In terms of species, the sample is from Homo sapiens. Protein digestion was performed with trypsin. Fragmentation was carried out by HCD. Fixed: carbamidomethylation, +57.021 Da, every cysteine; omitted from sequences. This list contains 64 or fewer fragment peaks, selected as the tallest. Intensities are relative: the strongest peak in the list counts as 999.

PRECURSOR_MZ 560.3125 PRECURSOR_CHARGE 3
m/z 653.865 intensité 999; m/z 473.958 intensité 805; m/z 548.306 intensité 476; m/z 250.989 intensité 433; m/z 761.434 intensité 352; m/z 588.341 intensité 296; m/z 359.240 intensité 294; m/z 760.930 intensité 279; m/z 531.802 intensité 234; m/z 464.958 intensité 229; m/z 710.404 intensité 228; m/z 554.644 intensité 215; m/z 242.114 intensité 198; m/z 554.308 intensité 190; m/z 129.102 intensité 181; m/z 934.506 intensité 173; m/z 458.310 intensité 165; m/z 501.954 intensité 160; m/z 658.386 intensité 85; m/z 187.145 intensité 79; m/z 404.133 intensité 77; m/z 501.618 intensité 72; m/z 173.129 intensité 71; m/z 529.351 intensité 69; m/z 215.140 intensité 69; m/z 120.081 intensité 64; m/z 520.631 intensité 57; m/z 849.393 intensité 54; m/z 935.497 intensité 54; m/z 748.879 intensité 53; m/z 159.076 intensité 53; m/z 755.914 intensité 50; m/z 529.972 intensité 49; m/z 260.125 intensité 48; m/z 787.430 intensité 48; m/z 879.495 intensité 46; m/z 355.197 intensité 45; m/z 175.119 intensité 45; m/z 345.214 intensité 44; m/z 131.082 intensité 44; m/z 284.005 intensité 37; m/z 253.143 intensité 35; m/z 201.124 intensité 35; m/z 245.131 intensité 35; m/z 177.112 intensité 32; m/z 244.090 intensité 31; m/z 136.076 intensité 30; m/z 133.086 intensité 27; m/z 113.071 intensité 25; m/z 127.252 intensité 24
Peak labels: 175.119 [y1], 359.240 [y3], 458.310 [y4], 529.351 [y5], 658.386 [y6], 787.430 [y7], 934.506 [y8], 531.802 [y9²⁺], 588.341 [y10²⁺], 653.865 [y11²⁺], 710.404 [y12²⁺], 760.930 [y13²⁺], 159.076 [b2], 260.125 [b3], 242.114 [b3-H2O], 355.197 [b4-H2O], 131.082 [a2], 554.308 [parent-H2O³⁺], 554.644 [parent-NH3³⁺], 187.145 [int(TL-CO)], 215.140 [int(TL)], 245.131 [int(LM)], 120.081 [imm(F)], 761.434 [y13²⁺ iso1]
Proposed peptides:
1) GTTLMIKFEEAVIAR, probability 0.99
Backbone bonds with an ion: 12 of 14
Source protein: Trafficking protein particle complex subunit 5 (TRAPPC5, Q8IUR0)
Position in protein: 167-181
Organism: Homo sapiens
Neutral mass: 1677.916 Da
Order not fixed by the main ion series: G1-T2, I13-A14